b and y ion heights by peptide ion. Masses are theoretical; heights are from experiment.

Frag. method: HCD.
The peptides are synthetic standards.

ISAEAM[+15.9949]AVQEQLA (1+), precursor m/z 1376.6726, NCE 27
588.30 / 15 y5
619.28 / 28 b6
690.31 / 69 b7
789.38 / 100 b8
905.44 / 13 y8
917.44 / 43 b9
1046.48 / 67 b10
1174.54 / 55 b11
1287.62 / 53 b12

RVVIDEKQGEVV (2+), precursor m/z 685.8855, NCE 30
118.09 / 2 y1
217.15 / 13 y2
256.18 / 6 b2
355.25 / 18 b3
420.75 / 3 b7²⁺
468.33 / 36 b4
484.78 / 21 b8²⁺
513.29 / 16 b9²⁺
531.28 / 8 y5
577.81 / 70 b10²⁺
583.36 / 59 b5
627.35 / 100 b11²⁺
659.37 / 5 y6
712.40 / 50 b6
788.41 / 16 y7
840.49 / 41 b7
903.44 / 3 y8
968.55 / 17 b8
1016.53 / 3 y9
1025.57 / 6 b9
1154.62 / 9 b10

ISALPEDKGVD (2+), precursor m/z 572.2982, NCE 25
134.04 / 2 y1
201.12 / 7 b2
272.16 / 27 b3
380.18 / 10 y7²⁺
385.24 / 17 b4
418.23 / 1 y4
436.72 / 3 y8²⁺
505.78 / 1 b10²⁺
533.26 / 2 y5
662.30 / 1 y6
759.35 / 100 y7
872.44 / 7 y8
911.48 / 4 b9
943.47 / 11 y9
1010.55 / 2 b10
1030.51 / 8 y10

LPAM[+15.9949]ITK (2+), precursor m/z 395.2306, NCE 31
147.11 / 12 y1
211.14 / 3 b2
248.16 / 12 y2
338.69 / 100 y6²⁺
361.24 / 8 y3
429.22 / 13 b4
508.28 / 11 y4
579.32 / 38 y5
676.37 / 41 y6

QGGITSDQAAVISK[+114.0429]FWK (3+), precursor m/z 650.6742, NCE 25
147.11 / 33 y1
186.09 / 4 b2
243.11 / 6 b3
333.19 / 12 y2
356.19 / 6 b4
405.22 / 8 y5²⁺
457.24 / 12 b5
461.76 / 18 y6²⁺
480.26 / 15 y3
511.30 / 16 y7²⁺
546.81 / 13 y8²⁺
582.33 / 6 y9²⁺
646.36 / 7 y10²⁺
659.30 / 8 b7
703.88 / 13 y11²⁺
722.40 / 21 y4
747.39 / 36 y12²⁺
787.36 / 14 b8
797.91 / 79 y13²⁺
809.43 / 88 y5
882.97 / 13 y15²⁺
922.51 / 100 y6
929.43 / 25 b10
1021.58 / 53 y7
1028.50 / 15 b11
1092.62 / 28 y8
1163.66 / 14 y9